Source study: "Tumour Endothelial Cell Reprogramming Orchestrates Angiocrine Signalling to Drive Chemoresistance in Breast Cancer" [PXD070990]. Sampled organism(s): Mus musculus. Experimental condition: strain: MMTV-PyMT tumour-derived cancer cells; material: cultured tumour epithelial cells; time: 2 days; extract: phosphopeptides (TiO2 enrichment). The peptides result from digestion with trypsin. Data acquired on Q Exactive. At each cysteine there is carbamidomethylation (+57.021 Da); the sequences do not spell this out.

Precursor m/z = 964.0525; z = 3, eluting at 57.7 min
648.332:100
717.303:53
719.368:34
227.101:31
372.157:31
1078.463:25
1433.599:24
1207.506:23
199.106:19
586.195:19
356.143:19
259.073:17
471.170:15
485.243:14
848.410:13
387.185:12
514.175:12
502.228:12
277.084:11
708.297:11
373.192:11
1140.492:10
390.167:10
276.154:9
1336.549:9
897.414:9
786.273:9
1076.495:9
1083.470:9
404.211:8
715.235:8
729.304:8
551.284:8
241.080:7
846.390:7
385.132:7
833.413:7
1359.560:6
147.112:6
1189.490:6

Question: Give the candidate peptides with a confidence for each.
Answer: EM(+15.99)LLEDVGS(+79.97)EEEPEEDDEAPFQEK [99%]

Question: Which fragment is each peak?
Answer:
y1 147.112
int EP-CO 199.106
int EP 227.101
b2-H2O 259.073
y2 276.154
b2 277.084
int EEP 356.143
b3-H2O 372.157
y3-NH3 387.185
b3 390.167
y3 404.211
int PEED 471.170
b4-H2O 485.243
int PFQE 502.228
y4 551.284
int PEEDD 586.195
y5 648.332
y12-H2O^2 708.297
int PEEDDE 715.235
y12^2 717.303
y6 719.368
b6-H2O 729.304
b7 846.390
y7 848.410
y9 1078.463
y10-H2O 1189.490
y10 1207.506
y11 1336.549
b12-H3PO4 1359.560
y12 1433.599